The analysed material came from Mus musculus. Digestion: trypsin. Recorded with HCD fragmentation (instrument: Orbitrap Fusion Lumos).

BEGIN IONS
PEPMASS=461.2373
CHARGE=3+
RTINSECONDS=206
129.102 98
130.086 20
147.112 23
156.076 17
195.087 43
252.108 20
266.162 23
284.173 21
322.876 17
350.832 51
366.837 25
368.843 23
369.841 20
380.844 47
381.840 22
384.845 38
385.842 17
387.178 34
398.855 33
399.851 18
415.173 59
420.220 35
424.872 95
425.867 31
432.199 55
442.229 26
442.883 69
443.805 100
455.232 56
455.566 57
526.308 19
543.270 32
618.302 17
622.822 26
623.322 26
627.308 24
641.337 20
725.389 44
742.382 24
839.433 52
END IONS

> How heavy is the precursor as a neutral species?
Neutral mass = 3 × (m/z − 1.00728) = 1380.690 Da.

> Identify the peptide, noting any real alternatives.
* HGGYKPTDK[+114.0429]HK (confident)

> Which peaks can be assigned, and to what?
y1-H2O 129.102, y1-NH3 130.086, y1 147.112, b2 195.087, b3 252.108, y2-H2O 266.162, y2 284.173, a4 387.178, b4 415.173, y6++ 420.220, int KPTD 442.229, precursor-H2O+++ 455.232, precursor-NH3+++ 455.566, y3 526.308, b5 543.270, b10++ 618.302, y10++ 622.822, y4-H2O 623.322, y4 641.337, y5 742.382, y6 839.433